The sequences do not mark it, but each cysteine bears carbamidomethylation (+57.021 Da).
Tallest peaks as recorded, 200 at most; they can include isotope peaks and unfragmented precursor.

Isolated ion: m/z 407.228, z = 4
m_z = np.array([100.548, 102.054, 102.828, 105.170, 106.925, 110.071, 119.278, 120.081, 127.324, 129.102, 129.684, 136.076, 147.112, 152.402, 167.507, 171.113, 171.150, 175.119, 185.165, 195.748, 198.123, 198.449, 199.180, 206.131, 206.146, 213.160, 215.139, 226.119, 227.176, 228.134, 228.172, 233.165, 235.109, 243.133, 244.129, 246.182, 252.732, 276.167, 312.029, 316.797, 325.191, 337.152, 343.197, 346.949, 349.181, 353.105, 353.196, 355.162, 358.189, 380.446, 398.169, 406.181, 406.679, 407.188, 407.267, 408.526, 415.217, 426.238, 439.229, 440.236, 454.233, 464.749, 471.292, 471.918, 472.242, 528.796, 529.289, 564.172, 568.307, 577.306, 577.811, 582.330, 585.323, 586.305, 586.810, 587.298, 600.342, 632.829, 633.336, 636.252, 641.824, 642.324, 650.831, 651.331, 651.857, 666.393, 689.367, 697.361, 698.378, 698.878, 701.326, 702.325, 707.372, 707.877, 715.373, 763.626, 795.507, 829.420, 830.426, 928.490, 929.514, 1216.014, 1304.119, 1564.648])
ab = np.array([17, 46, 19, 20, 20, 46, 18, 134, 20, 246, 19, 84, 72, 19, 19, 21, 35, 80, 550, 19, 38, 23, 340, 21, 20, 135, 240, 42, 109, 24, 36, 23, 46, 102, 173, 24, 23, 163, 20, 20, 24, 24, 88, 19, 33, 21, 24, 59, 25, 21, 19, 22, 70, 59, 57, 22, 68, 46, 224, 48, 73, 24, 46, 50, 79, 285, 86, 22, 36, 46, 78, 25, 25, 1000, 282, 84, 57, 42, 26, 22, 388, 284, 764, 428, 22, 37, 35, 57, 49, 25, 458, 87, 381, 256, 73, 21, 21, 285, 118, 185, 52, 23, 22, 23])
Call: VILEDKVKN[Deamidated]FYTR
Confidence: 99%
PTMs: deamidation on N9
Elemental formula: C75H120N18O22
Theoretical neutral mass: 1624.8825 Da
Intensity explained: 64%
Bonds covered: 9 of 12
Protein: Thyroglobulin (TG, P01266)
Protein positions: 1955-1967
Observed mass: 1624.883 Da
Order not shown by the fragments: V1-I2, E4-D5, N9-F10
Fragment annotation: 102.054: immonium E, 120.081: immonium F, 136.076: immonium Y, 175.119: y1, 185.165: a2, 199.180: internal-IL-28, 213.160: b2, 215.139: internal-LE-28, 227.176: internal-IL, 228.172: internal-KV, 243.133: internal-LE, 244.129: internal-DK, 276.167: y2, 343.197: internal-DKV, 415.217: y6^2, 439.229: y3, 440.236: y3 isotope, 464.749: y7^2, 471.292: internal-DKVK, 471.918: y11^3, 472.242: internal-EDKV, 528.796: y8^2, 577.306: y9-18^2, 641.824: y10-18^2, 642.324: y10-18^2 isotope, 650.831: y10^2, 651.331: y10^2 isotope, 701.326: y5, 702.325: y5 isotope, 707.372: y11^2, 707.877: y11^2 isotope, 829.420: y6, 830.426: y6 isotope, 928.490: y7

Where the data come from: The sample under study is from Homo sapiens. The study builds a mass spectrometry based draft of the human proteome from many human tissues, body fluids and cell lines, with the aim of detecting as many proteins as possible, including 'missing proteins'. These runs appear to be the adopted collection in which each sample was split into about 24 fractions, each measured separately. Proteolytic enzyme: trypsin. Note that fragmentation was by HCD.